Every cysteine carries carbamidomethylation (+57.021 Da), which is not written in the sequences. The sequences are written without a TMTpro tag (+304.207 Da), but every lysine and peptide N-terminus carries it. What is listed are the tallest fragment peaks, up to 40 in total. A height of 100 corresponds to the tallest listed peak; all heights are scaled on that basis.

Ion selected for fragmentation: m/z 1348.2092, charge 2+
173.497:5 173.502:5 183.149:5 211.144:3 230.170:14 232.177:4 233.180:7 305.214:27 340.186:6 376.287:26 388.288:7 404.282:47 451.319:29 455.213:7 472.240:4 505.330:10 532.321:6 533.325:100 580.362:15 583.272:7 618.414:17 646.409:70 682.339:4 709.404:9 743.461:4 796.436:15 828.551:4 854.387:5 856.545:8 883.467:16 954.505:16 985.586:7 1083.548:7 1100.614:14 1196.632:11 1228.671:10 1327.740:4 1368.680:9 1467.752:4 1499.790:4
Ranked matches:
1) VELPLEDQVGDLEASSEEK 0.99
Modified residues: only the fixed ones
Precursor error: -2.2 ppm
Share of listed intensity explained: 90%
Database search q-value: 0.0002
Source protein: A-kinase anchor protein 12 (Akap12, Q5QD51)
Organism: Rattus norvegicus
Residues the ladder does not order: G10-D11
Assigned peaks: 183.149 [int(LP-CO)]; 211.144 [int(LP)]; 305.214 [cleaved tag]; 340.186 [int(ELP)]; 376.287 [a1]; 404.282 [b1]; 451.319 [y1]; 455.213 [int(PLED)]; 505.330 [a2]; 533.325 [b2]; 580.362 [y2]; 583.272 [int(PLEDQ)]; 618.414 [a3]; 646.409 [b3]; 682.339 [int(PLEDQV)]; 709.404 [y3]; 743.461 [b4]; 796.436 [y4]; 828.551 [a5]; 856.545 [b5]; 883.467 [y5]; 954.505 [y6]; 985.586 [b6]; 1083.548 [y7]; 1100.614 [b7]; 1196.632 [y8]; 1228.671 [b8]; 1327.740 [b9]; 1368.680 [y10]; 1467.752 [y11]; 1499.790 [b11]

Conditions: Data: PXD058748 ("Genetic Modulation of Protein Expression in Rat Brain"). Taxon: Rattus norvegicus. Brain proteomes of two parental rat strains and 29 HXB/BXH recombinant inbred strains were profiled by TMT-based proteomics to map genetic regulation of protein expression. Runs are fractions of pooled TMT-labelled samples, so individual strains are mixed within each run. Experimental condition: material: whole brain. The protease used was trypsin. Instrument = Orbitrap Fusion; fragmentation = HCD.